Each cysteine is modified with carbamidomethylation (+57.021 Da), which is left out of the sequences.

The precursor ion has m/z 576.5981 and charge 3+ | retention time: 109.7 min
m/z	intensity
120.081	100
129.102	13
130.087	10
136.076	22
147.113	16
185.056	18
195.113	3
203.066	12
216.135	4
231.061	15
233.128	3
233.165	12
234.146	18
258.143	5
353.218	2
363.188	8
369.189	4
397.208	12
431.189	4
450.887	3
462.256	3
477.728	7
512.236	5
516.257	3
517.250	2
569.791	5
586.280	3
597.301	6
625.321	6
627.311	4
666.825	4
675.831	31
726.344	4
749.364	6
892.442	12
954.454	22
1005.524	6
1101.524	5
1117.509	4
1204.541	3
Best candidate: DDFPDRLDELDYSK
Estimated confidence: high, 99%
Runners-up: -
Chemical formula: C75H110N18O29
Theoretical neutral mass: 1726.7686 Da
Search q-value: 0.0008
Observed mass: 1726.772 Da
Order not shown by the fragments: R6-E9
Explained peaks:
F immonium: 120.081
y1-18: 129.102
y1-17: 130.087
Y immonium: 136.076
y1: 147.113
a2: 203.066
y2-18: 216.135
b2: 231.061
y2: 234.146
PDR internal: 369.189
y3: 397.208
y11^3+: 450.887
y4: 512.236
FPDR internal: 516.257
y9^2+: 569.791
PDRLD internal: 597.301
y5: 625.321
y10^2+: 627.311
y11-18^2+: 666.825
y11^2+: 675.831
PDRLDE internal: 726.344
y12^2+: 749.364

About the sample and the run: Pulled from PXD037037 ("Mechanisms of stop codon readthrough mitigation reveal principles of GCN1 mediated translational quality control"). Organisms in this study: Caenorhabditis elegans and Homo sapiens. Proteolysis: trypsin. Setup: Q Exactive HF, HCD.